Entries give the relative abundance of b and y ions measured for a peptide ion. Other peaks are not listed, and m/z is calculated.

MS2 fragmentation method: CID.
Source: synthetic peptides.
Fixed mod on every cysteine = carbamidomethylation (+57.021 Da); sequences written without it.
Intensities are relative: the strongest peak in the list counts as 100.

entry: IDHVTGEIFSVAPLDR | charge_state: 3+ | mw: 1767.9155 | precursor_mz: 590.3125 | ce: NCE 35
{175.119, 1} (y1),
{183.592, 1} (b3^2),
{229.118, 1} (b2),
{233.126, 1} (b4^2),
{250.645, 7} (y4^2),
{283.650, 1} (b5^2),
{286.164, 4} (y5^2),
{290.146, 1} (y2),
{312.161, 1} (b6^2),
{335.698, 1} (y6^2),
{366.177, 1} (b3),
{376.682, 1} (b7^2),
{379.214, 5} (y7^2),
{403.230, 2} (y3),
{433.224, 3} (b8^2),
{452.748, 11} (y8^2),
{465.246, 1} (b4),
{500.283, 100} (y4),
{506.759, 12} (b9^2),
{509.290, 2} (y9^2),
{550.275, 22} (b10^2),
{566.293, 1} (b5),
{571.320, 92} (y5),
{599.809, 16} (b11^2),
{602.322, 1} (y11^2),
{623.315, 1} (b6),
{635.327, 83} (b12^2),
{652.846, 1} (y12^2),
{670.388, 18} (y6),
{683.854, 1} (b13^2),
{702.380, 1} (y13^2),
{740.396, 1} (b14^2),
{752.357, 6} (b7),
{757.420, 17} (y7),
{770.910, 1} (y14^2),
{797.909, 1} (b15^2),
{828.423, 1} (y15^2),
{865.441, 13} (b8),
{904.489, 4} (y8),
{1012.510, 5} (b9),
{1017.573, 1} (y9),
{1099.542, 2} (b10),
{1198.610, 1} (b11),
{1269.647, 2} (b12)
END

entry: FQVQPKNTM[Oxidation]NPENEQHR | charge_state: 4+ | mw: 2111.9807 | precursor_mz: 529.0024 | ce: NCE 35
{156.593, 1} (y2^2),
{175.119, 4} (y1),
{190.431, 1} (y4^3),
{220.622, 2} (y3^2),
{228.446, 17} (y5^3),
{271.460, 1} (y6^3),
{276.134, 100} (b2),
{285.143, 2} (y4^2),
{303.811, 1} (y7^3),
{312.178, 6} (y2),
{342.165, 13} (y5^2),
{364.708, 4} (b6^2),
{375.203, 19} (b3),
{390.837, 1} (y9^3),
{421.730, 3} (b7^2),
{424.519, 4} (y10^3),
{440.236, 14} (y3),
{455.212, 48} (y7^2),
{462.534, 4} (y11^3),
{472.253, 23} (b8^2),
{503.261, 17} (b4),
{505.232, 20} (y12^3),
{512.234, 14} (y8^2),
{537.583, 41} (y13^3),
{545.771, 4} (b9^2),
{569.279, 17} (y4),
{580.269, 26} (y14^3),
{585.751, 19} (y9^2),
{600.314, 3} (b5),
{602.793, 16} (b10^2),
{636.275, 8} (y10^2),
{646.964, 2} (b16^3),
{683.322, 45} (y5),
{693.297, 28} (y11^2),
{715.840, 6} (b12^2),
{728.409, 10} (b6),
{772.862, 3} (b13^2),
{812.365, 5} (y6),
{842.452, 1} (b7),
{869.900, 2} (y14^2),
{909.417, 8} (y7),
{919.434, 1} (y15^2),
{943.500, 1} (b8),
{983.463, 1} (y16^2),
{1023.460, 2} (y8),
{1090.535, 1} (b9),
{1204.578, 1} (b10),
{1271.543, 1} (y10),
{1301.631, 1} (b11),
{1385.586, 1} (y11)
END

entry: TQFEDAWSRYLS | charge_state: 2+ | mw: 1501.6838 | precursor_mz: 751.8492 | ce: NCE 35
{219.134, 1} (y2),
{230.114, 2} (b2),
{377.182, 1} (b3),
{382.197, 2} (y3),
{406.208, 1} (y6^2),
{499.241, 1} (y8^2),
{506.225, 3} (b4),
{538.298, 5} (y4),
{561.254, 17} (b9^2),
{621.251, 5} (b5),
{625.330, 18} (y5),
{637.296, 1} (y10^2),
{642.786, 28} (b10^2),
{692.289, 4} (b6),
{699.328, 100} (b11^2),
{701.325, 1} (y11^2),
{811.410, 8} (y6),
{878.368, 5} (b7),
{882.447, 3} (y7),
{965.400, 2} (b8),
{997.474, 5} (y8),
{1121.501, 14} (b9),
{1126.516, 3} (y9),
{1273.585, 11} (y10),
{1284.564, 12} (b10),
{1397.648, 1} (b11)
END

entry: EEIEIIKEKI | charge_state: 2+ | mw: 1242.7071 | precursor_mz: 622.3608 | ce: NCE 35
{259.092, 13} (b2),
{260.197, 13} (y2),
{315.713, 1} (y5^2),
{372.177, 11} (b3),
{372.255, 11} (y6^2),
{389.239, 9} (y3),
{428.245, 2} (b7^2),
{436.776, 4} (y7^2),
{493.318, 26} (y8^2),
{501.219, 16} (b4),
{517.334, 43} (y4),
{556.814, 53} (b9^2),
{557.840, 12} (y9^2),
{614.303, 100} (b5),
{630.419, 27} (y5),
{727.387, 11} (b6),
{743.503, 32} (y6),
{855.482, 9} (b7),
{872.545, 31} (y7),
{984.525, 15} (b8),
{985.629, 21} (y8),
{1112.620, 6} (b9)
END

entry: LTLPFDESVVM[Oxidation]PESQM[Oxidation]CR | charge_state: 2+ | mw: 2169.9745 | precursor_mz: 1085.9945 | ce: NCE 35
{328.223, 1} (b3),
{335.150, 1} (y2),
{425.276, 1} (b4),
{482.185, 2} (y3),
{572.344, 1} (b5),
{585.241, 1} (y9^2),
{610.244, 1} (y4),
{634.775, 1} (y10^2),
{687.371, 3} (b6),
{697.276, 8} (y5),
{742.813, 1} (y12^2),
{800.326, 1} (y13^2),
{816.414, 1} (b7),
{826.318, 1} (y6),
{873.860, 1} (y14^2),
{903.446, 2} (b8),
{922.387, 45} (y15^2),
{923.371, 100} (y7),
{978.929, 21} (y16^2),
{1002.514, 3} (b9),
{1029.453, 1} (y17^2),
{1070.406, 35} (y8),
{1101.583, 2} (b10),
{1169.475, 30} (y9),
{1248.618, 15} (b11),
{1268.543, 8} (y10),
{1345.671, 1} (b12),
{1355.575, 12} (y11),
{1474.713, 4} (b13),
{1484.618, 10} (y12),
{1561.745, 1} (b14),
{1599.645, 4} (y13),
{1689.804, 1} (b15),
{1746.713, 1} (y14),
{1836.839, 1} (b16),
{1843.766, 3} (y15),
{1956.850, 1} (y16),
{1996.870, 1} (b17)
END

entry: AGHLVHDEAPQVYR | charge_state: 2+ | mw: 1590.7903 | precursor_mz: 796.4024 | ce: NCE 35
{266.125, 13} (b3),
{338.182, 4} (y2),
{379.209, 19} (b4),
{430.206, 1} (b8^2),
{437.251, 2} (y3),
{478.277, 33} (b5),
{489.238, 1} (y8^2),
{514.251, 1} (b10^2),
{557.767, 4} (y9^2),
{565.309, 1} (y4),
{578.281, 2} (b11^2),
{607.302, 2} (y10^2),
{615.336, 17} (b6),
{627.815, 2} (b12^2),
{662.362, 33} (y5),
{663.844, 12} (y11^2),
{709.347, 1} (b13^2),
{730.363, 18} (b7),
{732.373, 35} (y12^2),
{733.399, 27} (y6),
{760.884, 4} (y13^2),
{859.406, 13} (b8),
{862.442, 29} (y7),
{930.443, 25} (b9),
{977.469, 41} (y8),
{1027.496, 1} (b10),
{1114.528, 100} (y9),
{1155.554, 2} (b11),
{1213.596, 47} (y10),
{1254.623, 6} (b12),
{1326.680, 11} (y11),
{1417.686, 5} (b13),
{1463.739, 1} (y12)
END

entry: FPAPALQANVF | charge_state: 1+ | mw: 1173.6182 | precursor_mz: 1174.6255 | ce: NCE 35
{379.198, 2} (y3),
{413.218, 3} (b4),
{450.235, 15} (y4),
{484.255, 8} (b5),
{578.293, 28} (y5),
{597.340, 16} (b6),
{691.377, 4} (y6),
{725.398, 30} (b7),
{796.435, 27} (b8),
{859.467, 57} (y8),
{910.478, 27} (b9),
{930.504, 16} (y9),
{1009.547, 100} (b10),
{1027.557, 25} (y10)
END

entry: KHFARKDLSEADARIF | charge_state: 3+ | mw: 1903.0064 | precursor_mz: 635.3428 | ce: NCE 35
{207.118, 1} (b3^2),
{218.139, 1} (y3^2),
{253.658, 1} (y4^2),
{266.161, 2} (b2),
{279.170, 1} (y2),
{311.171, 1} (y5^2),
{320.688, 3} (b5^2),
{346.690, 1} (y6^2),
{384.735, 1} (b6^2),
{411.211, 1} (y7^2),
{413.230, 1} (b3),
{435.271, 6} (y3),
{442.248, 7} (b7^2),
{454.727, 1} (y8^2),
{484.267, 1} (b4),
{498.791, 7} (b8^2),
{506.309, 60} (y4),
{511.269, 1} (y9^2),
{568.783, 1} (y10^2),
{606.828, 9} (b10^2),
{621.336, 8} (y5),
{640.368, 1} (b5),
{642.346, 2} (b11^2),
{692.373, 13} (y6),
{699.860, 50} (b12^2),
{710.881, 1} (y12^2),
{735.378, 1} (b13^2),
{746.399, 20} (y13^2),
{768.463, 1} (b6),
{813.429, 2} (b14^2),
{819.934, 100} (y14^2),
{821.415, 22} (y7),
{869.971, 2} (b15^2),
{883.490, 1} (b7),
{888.463, 99} (y15^2),
{908.447, 9} (y8),
{996.574, 1} (b8),
{1021.531, 12} (y9),
{1083.606, 1} (b9),
{1136.558, 3} (y10),
{1212.648, 1} (b10),
{1264.653, 1} (y11),
{1398.712, 1} (b12),
{1420.754, 1} (y12)
END

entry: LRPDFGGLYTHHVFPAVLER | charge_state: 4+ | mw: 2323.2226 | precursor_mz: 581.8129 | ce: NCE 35
{175.119, 1} (y1),
{184.126, 1} (b3^2),
{209.126, 1} (y3^2),
{258.661, 1} (y4^2),
{270.192, 1} (b2),
{294.179, 1} (y5^2),
{304.162, 3} (y2),
{315.174, 1} (b5^2),
{342.706, 71} (y6^2),
{343.685, 7} (b6^2),
{367.245, 1} (b3),
{372.195, 3} (b7^2),
{402.224, 1} (y10^3),
{416.240, 11} (y7^2),
{417.246, 17} (y3),
{428.737, 10} (b8^2),
{465.570, 5} (b12^3),
{465.774, 5} (y8^2),
{482.272, 7} (b4),
{490.261, 3} (y12^3),
{498.593, 24} (b13^3),
{510.269, 6} (b9^2),
{516.314, 21} (y4),
{527.956, 5} (y13^3),
{534.303, 2} (y9^2),
{547.616, 37} (b14^3),
{560.793, 3} (b10^2),
{587.351, 9} (y5),
{602.833, 5} (y10^2),
{603.646, 20} (b16^3),
{614.993, 12} (y16^3),
{629.322, 3} (b11^2),
{629.341, 3} (b5),
{636.669, 4} (b17^3),
{653.336, 12} (y17^3),
{653.357, 12} (y11^2),
{674.363, 1} (b18^3),
{684.404, 51} (y6),
{685.686, 23} (y18^3),
{686.362, 8} (b6),
{697.852, 20} (b12^2),
{717.378, 2} (b19^3),
{734.888, 35} (y12^2),
{737.720, 1} (y19^3),
{743.383, 10} (b7),
{747.386, 36} (b13^2),
{791.430, 4} (y13^2),
{819.941, 3} (y14^2),
{820.920, 100} (b14^2),
{831.472, 4} (y7),
{848.452, 3} (y15^2),
{856.468, 9} (b8),
{921.986, 1} (y16^2),
{930.541, 1} (y8),
{954.499, 3} (b17^2),
{1011.041, 1} (b18^2),
{1019.531, 1} (b9),
{1067.600, 1} (y9),
{1075.563, 1} (b19^2),
{1120.579, 1} (b10),
{1257.637, 1} (b11)
END

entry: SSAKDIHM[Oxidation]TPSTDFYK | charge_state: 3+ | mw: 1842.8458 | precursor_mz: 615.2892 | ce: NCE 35
{175.071, 4} (b2),
{229.126, 2} (y3^2),
{245.119, 1} (b5^2),
{246.108, 1} (b3),
{301.661, 1} (b6^2),
{310.176, 41} (y2),
{337.163, 2} (y5^2),
{370.190, 17} (b7^2),
{374.203, 5} (b4),
{429.206, 9} (y7^2),
{443.708, 26} (b8^2),
{457.245, 17} (y3),
{489.230, 56} (b5),
{494.232, 24} (b9^2),
{553.247, 9} (y9^2),
{572.271, 4} (y4),
{586.274, 10} (b11^2),
{602.314, 7} (b6),
{621.777, 5} (y10^2),
{636.798, 1} (b12^2),
{673.319, 3} (y5),
{678.319, 100} (y11^2),
{694.312, 23} (b13^2),
{735.832, 13} (y12^2),
{739.373, 20} (b7),
{760.351, 5} (y6),
{767.846, 5} (b14^2),
{799.880, 8} (y13^2),
{835.398, 19} (y14^2),
{849.377, 8} (b15^2),
{857.404, 55} (y7),
{878.914, 1} (y15^2),
{886.409, 1} (b8),
{958.452, 20} (y8),
{987.456, 4} (b9),
{1084.509, 1} (b10),
{1105.487, 12} (y9),
{1242.546, 1} (y10),
{1355.630, 1} (y11),
{1470.657, 1} (y12)
END

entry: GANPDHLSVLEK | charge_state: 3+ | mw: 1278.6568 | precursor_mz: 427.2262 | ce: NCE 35
{129.066, 2} (b2),
{147.113, 1} (y1),
{195.123, 1} (y3^2),
{243.109, 2} (b3),
{276.155, 1} (y2),
{288.174, 1} (y5^2),
{296.627, 1} (b6^2),
{340.162, 1} (b4),
{344.716, 1} (y6^2),
{353.169, 1} (b7^2),
{389.239, 1} (y3),
{396.685, 1} (b8^2),
{413.245, 1} (y7^2),
{446.220, 1} (b9^2),
{455.188, 1} (b5),
{470.759, 1} (y8^2),
{488.308, 1} (y4),
{502.762, 1} (b10^2),
{519.285, 43} (y9^2),
{567.283, 4} (b11^2),
{575.340, 1} (y5),
{576.306, 100} (y10^2),
{592.247, 1} (b6),
{611.825, 1} (y11^2),
{688.424, 1} (y6),
{705.331, 1} (b7),
{792.363, 1} (b8),
{825.483, 1} (y7),
{891.432, 1} (b9),
{940.510, 1} (y8)
END

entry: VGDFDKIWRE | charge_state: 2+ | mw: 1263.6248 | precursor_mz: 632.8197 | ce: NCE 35
{272.124, 18} (b3),
{304.162, 16} (y2),
{366.214, 8} (y5^2),
{388.203, 1} (b7^2),
{419.193, 5} (b4),
{423.727, 11} (y6^2),
{481.243, 4} (b8^2),
{490.241, 100} (y3),
{497.261, 91} (y7^2),
{534.219, 43} (b5),
{554.775, 60} (y8^2),
{559.293, 96} (b9^2),
{583.285, 69} (y9^2),
{603.325, 88} (y4),
{662.314, 17} (b6),
{731.420, 88} (y5),
{775.398, 42} (b7),
{846.447, 50} (y6),
{961.478, 15} (b8),
{993.515, 16} (y7),
{1108.542, 6} (y8),
{1117.579, 1} (b9),
{1165.564, 5} (y9)
END

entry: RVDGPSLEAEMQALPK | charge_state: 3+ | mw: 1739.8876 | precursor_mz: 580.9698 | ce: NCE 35
{214.616, 1} (b4^2),
{214.647, 1} (y4^2),
{244.166, 24} (y2),
{256.177, 1} (b2),
{278.676, 1} (y5^2),
{344.197, 1} (y6^2),
{357.250, 10} (y3),
{363.201, 1} (b7^2),
{371.204, 1} (b3),
{408.718, 1} (y7^2),
{427.722, 8} (b8^2),
{428.225, 8} (b4),
{428.287, 8} (y4),
{444.236, 3} (y8^2),
{463.241, 5} (b9^2),
{508.758, 1} (y9^2),
{525.278, 1} (b5),
{527.762, 8} (b10^2),
{556.345, 4} (y5),
{565.300, 1} (y10^2),
{593.282, 2} (b11^2),
{612.310, 1} (b6),
{657.311, 6} (b12^2),
{657.342, 6} (y12^2),
{687.386, 5} (y6),
{692.830, 30} (b13^2),
{725.394, 2} (b7),
{743.366, 1} (y14^2),
{749.372, 100} (b14^2),
{797.898, 3} (b15^2),
{816.428, 4} (y7),
{854.437, 3} (b8),
{887.466, 3} (y8),
{925.474, 1} (b9),
{1016.508, 1} (y9),
{1054.516, 1} (b10),
{1129.592, 1} (y10),
{1185.557, 1} (b11),
{1384.653, 1} (b13)
END

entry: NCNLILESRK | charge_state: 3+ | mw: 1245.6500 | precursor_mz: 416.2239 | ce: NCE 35
{147.113, 1} (y1),
{152.111, 1} (y2^2),
{195.627, 8} (y3^2),
{260.148, 17} (y4^2),
{275.081, 12} (b2),
{303.214, 2} (y2),
{316.690, 58} (y5^2),
{373.232, 25} (y6^2),
{389.124, 2} (b3),
{390.246, 7} (y3),
{429.774, 29} (y7^2),
{486.795, 100} (y8^2),
{502.208, 13} (b4),
{519.289, 12} (y4),
{550.779, 2} (b9^2),
{566.811, 39} (y9^2),
{615.292, 21} (b5),
{632.373, 14} (y5),
{728.376, 1} (b6),
{745.457, 1} (y6),
{857.419, 1} (b7),
{858.541, 1} (y7),
{944.451, 1} (b8)
END